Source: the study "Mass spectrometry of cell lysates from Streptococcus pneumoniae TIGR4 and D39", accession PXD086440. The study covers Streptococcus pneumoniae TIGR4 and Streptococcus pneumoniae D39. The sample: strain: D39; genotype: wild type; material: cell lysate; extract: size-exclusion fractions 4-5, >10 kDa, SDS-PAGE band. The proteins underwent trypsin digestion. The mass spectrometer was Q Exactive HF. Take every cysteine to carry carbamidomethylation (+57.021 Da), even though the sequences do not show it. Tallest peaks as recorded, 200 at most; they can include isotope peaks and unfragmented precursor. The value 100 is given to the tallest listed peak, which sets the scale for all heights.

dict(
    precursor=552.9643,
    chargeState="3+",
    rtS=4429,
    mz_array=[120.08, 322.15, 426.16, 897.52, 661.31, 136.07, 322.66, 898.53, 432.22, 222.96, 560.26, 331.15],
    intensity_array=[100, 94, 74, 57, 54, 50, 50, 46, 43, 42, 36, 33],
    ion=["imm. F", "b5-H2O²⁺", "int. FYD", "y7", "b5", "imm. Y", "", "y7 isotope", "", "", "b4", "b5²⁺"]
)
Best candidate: RQM[+15.9949]QTVFYDILVK
Confidence: 0.90
Calculated mass: 1655.8705 Da; Error: +0.3 ppm; Matched intensity: 80%; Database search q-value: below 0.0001; Source protein: Isoleucine--tRNA ligase (ileS, Q04JB0); Location: 739-751; Protein's organism: Streptococcus pneumoniae; Precursor neutral mass: 1655.871 Da; Residues whose order the peaks leave open: R1-Q4, F7-K13